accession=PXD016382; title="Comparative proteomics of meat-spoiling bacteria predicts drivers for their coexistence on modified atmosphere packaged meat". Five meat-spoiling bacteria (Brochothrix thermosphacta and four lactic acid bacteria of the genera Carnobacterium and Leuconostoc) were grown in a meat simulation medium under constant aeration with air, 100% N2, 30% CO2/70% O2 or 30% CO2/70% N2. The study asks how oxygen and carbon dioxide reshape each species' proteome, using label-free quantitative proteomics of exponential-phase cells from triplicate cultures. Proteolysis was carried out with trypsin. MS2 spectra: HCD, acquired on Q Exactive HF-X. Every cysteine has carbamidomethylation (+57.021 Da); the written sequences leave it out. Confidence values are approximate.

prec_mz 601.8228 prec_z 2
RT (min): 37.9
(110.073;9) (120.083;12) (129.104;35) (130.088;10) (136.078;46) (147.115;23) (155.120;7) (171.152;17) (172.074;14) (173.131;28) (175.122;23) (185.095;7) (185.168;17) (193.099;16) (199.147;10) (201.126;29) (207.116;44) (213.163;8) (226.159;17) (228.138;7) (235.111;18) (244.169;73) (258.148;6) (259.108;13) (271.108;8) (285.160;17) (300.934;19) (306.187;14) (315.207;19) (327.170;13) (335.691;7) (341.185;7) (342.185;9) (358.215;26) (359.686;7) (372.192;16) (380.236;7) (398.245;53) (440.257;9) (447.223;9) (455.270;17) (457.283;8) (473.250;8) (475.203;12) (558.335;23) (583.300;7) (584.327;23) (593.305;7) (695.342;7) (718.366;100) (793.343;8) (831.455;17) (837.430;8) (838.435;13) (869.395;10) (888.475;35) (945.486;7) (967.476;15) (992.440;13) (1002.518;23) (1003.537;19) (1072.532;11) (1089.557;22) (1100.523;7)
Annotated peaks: {"y1": 147.12, "y2": 244.17, "y3": 358.22, "y5": 558.34, "y6": 718.37, "y6^2": 359.69, "y7": 831.46, "y8": 888.48, "y9": 1002.52, "y10": 1089.56, "b2": 201.13, "b4": 372.19, "y1-18": 129.10, "y1-17": 130.09, "y2-18": 226.16, "y3-17": 341.19, "y10-17": 1072.53, "a2": 173.13, "precursor-17^2": 593.31, "int. SNG": 259.11, "int. NGI": 285.16, "int. CSLN": 475.20}
Match: LSNGICSLNPK
Confidence: 99%
Formula: C50H87N15O17S; Theoretical neutral mass: 1201.6125 Da; Mass error: +15.4 ppm; Explained intensity: 48%; Backbone bonds with an ion: 9 of 10; Protein match: Ribonuclease R (rnr, A0A1D2JW07); Measured neutral mass: 1201.631 Da; Order not shown by the fragments: S7-L8